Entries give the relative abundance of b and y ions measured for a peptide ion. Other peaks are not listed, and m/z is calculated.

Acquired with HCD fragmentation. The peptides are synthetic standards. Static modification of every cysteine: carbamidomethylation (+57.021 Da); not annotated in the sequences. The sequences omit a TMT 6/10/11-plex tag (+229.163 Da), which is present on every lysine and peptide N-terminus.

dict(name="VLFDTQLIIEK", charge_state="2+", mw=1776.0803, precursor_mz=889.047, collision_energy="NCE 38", mz=[329.239, 376.276, 442.323, 505.318, 589.391, 618.402, 704.418, 731.486, 805.466, 844.570, 933.524, 972.629, 1046.608, 1073.677, 1159.692, 1188.704, 1272.776, 1335.772, 1401.819, 1448.856], intensity=[100, 65, 59, 47, 19, 46, 56, 25, 12, 15, 28, 6, 27, 16, 19, 8, 6, 9, 4, 8], assignment=["b_1", "y_1", "b_2", "y_2", "b_3", "y_3", "b_4", "y_4", "b_5", "y_5", "b_6", "y_6", "b_7", "y_7", "b_8", "y_8", "b_9", "y_9", "b_10", "y_10"])

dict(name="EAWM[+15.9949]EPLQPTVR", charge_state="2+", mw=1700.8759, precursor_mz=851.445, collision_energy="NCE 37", mz=[175.119, 274.187, 357.219, 359.213, 375.235, 430.250, 470.267, 472.288, 600.346, 616.329, 713.430, 763.365, 810.483, 892.407, 939.526, 989.460, 1086.561, 1102.544, 1230.603, 1272.641, 1343.678], intensity=[51, 10, 1, 100, 2, 89, 6, 39, 9, 50, 3, 8, 99, 18, 20, 1, 2, 4, 4, 2, 2], assignment=["y_1", "y_2", "y_6(2+)", "b_1", "y_3", "b_2", "y_8(2+)", "y_4", "y_5", "b_3", "y_6", "b_4", "y_7", "b_5", "y_8", "b_6", "y_9", "b_7", "b_8", "y_10", "y_11"])

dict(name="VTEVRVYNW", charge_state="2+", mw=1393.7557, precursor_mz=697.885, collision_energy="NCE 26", mz=[205.097, 319.140, 329.239, 407.753, 430.286, 457.287, 482.203, 538.819, 559.329, 595.840, 658.397, 737.373, 836.441, 965.484, 1066.532, 1076.630, 1190.673], intensity=[7, 15, 46, 25, 10, 9, 6, 14, 96, 71, 12, 8, 100, 10, 81, 5, 7], assignment=["y_1", "y_2", "b_1", "b_5(2+)", "b_2", "b_6(2+)", "y_3", "b_7(2+)", "b_3", "b_8(2+)", "b_4", "y_5", "y_6", "y_7", "y_8", "b_7", "b_8"])

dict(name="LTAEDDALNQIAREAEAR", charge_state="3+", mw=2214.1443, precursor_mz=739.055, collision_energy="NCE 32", mz=[175.119, 246.156, 343.254, 401.712, 444.302, 446.236, 458.254, 515.339, 522.283, 575.278, 644.382, 671.365, 728.879, 759.409, 786.392, 820.944, 850.914, 874.436, 885.465, 886.432, 920.984, 936.956, 945.473, 985.505, 1021.024, 1058.557, 1172.600], intensity=[21, 100, 20, 1, 7, 11, 3, 5, 2, 4, 7, 72, 37, 17, 13, 3, 3, 28, 10, 8, 5, 21, 20, 75, 11, 3, 2], assignment=["y_1", "y_2", "b_1", "y_7(2+)", "b_2", "y_4", "y_8(2+)", "b_3", "y_9(2+)", "y_5", "b_4", "y_12(2+)", "y_13(2+)", "b_5", "y_14(2+)", "b_13(2+)", "y_15(2+)", "b_6", "b_14(2+)", "y_16(2+)", "b_15(2+)", "y_17(2+)", "b_7", "b_16(2+)", "b_17(2+)", "b_8", "b_9"])

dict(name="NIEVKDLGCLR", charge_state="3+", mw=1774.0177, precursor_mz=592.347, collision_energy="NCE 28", mz=[175.119, 288.203, 344.213, 448.234, 457.297, 505.255, 521.837, 545.816, 579.350, 586.340, 595.350, 618.339, 635.892, 659.871, 664.403, 685.408, 716.413, 733.366, 744.418, 800.960, 1090.624], intensity=[23, 4, 14, 1, 10, 5, 11, 4, 100, 28, 16, 68, 13, 10, 21, 5, 14, 8, 31, 22, 2], assignment=["y_1", "y_2", "b_1", "y_3", "b_2", "y_4", "b_5(2+)", "y_7(2+)", "b_6(2+)", "b_3", "y_8(2+)", "y_5", "b_7(2+)", "y_9(2+)", "b_8(2+)", "b_4", "y_10(2+)", "y_6", "b_9(2+)", "b_10(2+)", "y_7"])

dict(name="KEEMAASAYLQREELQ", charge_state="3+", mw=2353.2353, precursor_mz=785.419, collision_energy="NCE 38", mz=[147.076, 260.160, 294.218, 358.739, 423.260, 488.781, 524.299, 559.818, 587.428, 603.334, 638.852, 674.347, 720.384, 776.926, 802.405, 840.955, 845.513, 915.489, 976.554, 1048.048, 1078.553, 1104.590, 1118.628, 1149.590, 1236.622, 1307.659, 1378.696, 1509.737], intensity=[49, 18, 10, 32, 100, 79, 94, 79, 20, 84, 79, 16, 55, 19, 19, 10, 15, 23, 8, 13, 31, 8, 6, 21, 31, 15, 13, 6], assignment=["y_1", "y_2", "b_1(2+)", "b_2(2+)", "b_3(2+)", "b_4(2+)", "b_5(2+)", "b_6(2+)", "b_1", "b_7(2+)", "b_8(2+)", "y_5", "b_9(2+)", "b_10(2+)", "y_6", "b_11(2+)", "b_3", "y_7", "b_4", "b_14(2+)", "y_8", "b_15(2+)", "b_6", "y_9", "y_10", "y_11", "y_12", "y_13"])

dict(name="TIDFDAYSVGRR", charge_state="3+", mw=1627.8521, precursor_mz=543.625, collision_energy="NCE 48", mz=[175.119, 194.624, 244.159, 287.675, 331.218, 369.206, 388.242, 404.725, 444.302, 462.238, 535.773, 559.329, 574.342, 706.397, 737.405, 808.442, 821.424, 892.461], intensity=[65, 2, 4, 4, 43, 5, 6, 15, 23, 1, 4, 100, 8, 10, 2, 2, 40, 5], assignment=["y_1", "y_3(2+)", "y_4(2+)", "y_5(2+)", "b_1", "y_6(2+)", "y_3", "y_7(2+)", "b_2", "y_8(2+)", "y_9(2+)", "b_3", "y_5", "b_4", "y_6", "y_7", "b_5", "b_6"])

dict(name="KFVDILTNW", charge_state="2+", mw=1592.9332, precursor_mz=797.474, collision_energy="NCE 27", mz=[205.097, 319.140, 420.188, 474.800, 531.342, 533.272, 587.884, 638.407, 646.356, 695.429, 734.497, 833.565, 948.592, 1007.520, 1061.676, 1174.760, 1275.808, 1389.851], intensity=[5, 19, 11, 49, 30, 4, 62, 74, 2, 100, 3, 7, 21, 1, 18, 38, 21, 4], assignment=["y_1", "y_2", "y_3", "b_4(2+)", "b_5(2+)", "y_4", "b_6(2+)", "b_7(2+)", "y_5", "b_8(2+)", "b_2", "b_3", "b_4", "y_8", "b_5", "b_6", "b_7", "b_8"])